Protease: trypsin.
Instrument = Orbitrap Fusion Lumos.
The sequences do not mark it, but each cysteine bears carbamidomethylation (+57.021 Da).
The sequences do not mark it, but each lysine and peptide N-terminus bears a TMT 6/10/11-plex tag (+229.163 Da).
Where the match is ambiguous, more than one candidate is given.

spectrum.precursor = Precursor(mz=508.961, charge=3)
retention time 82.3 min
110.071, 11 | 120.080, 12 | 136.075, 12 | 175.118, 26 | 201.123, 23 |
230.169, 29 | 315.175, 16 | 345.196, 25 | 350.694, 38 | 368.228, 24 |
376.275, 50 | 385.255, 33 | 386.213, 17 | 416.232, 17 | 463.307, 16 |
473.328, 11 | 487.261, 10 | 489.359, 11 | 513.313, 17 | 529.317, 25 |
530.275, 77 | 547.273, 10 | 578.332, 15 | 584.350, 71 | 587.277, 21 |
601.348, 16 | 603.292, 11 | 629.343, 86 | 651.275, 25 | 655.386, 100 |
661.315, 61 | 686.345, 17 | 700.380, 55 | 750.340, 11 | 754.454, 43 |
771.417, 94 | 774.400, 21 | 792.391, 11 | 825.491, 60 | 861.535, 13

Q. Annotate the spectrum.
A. y(1) +R = 175.118, y(3) +PL = 385.255, y(4) +Q = 513.313, y(5) +A = 584.350, y(6) +A = 655.386, y(7) +V = 754.454, y(8) +A = 825.491, b(1) +N[Deamidated] = 345.196, b(2) +A = 416.232, b(3) +N = 530.275, b(4) +V = 629.343, b(5) +A = 700.380, b(6) +A = 771.417, y(3)-NH3 = 368.228, a(4) = 601.348, tag ion = 230.169

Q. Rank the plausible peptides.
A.
1. N[Deamidated]ANVAAVAAQPLR: 98%

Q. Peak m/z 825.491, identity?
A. What appears at m/z 825.491 is y(8), namely the last 8 residues (AVAAQPLR), charge 1+.

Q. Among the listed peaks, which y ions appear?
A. y1, y3, y4, y5, y6, y7 and y8.

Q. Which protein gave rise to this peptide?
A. Apolipoprotein E (NOP53, A0ABI7Y5R7), residues 423 to 435.

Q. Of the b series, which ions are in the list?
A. b1, b2, b3, b4, b5 and b6.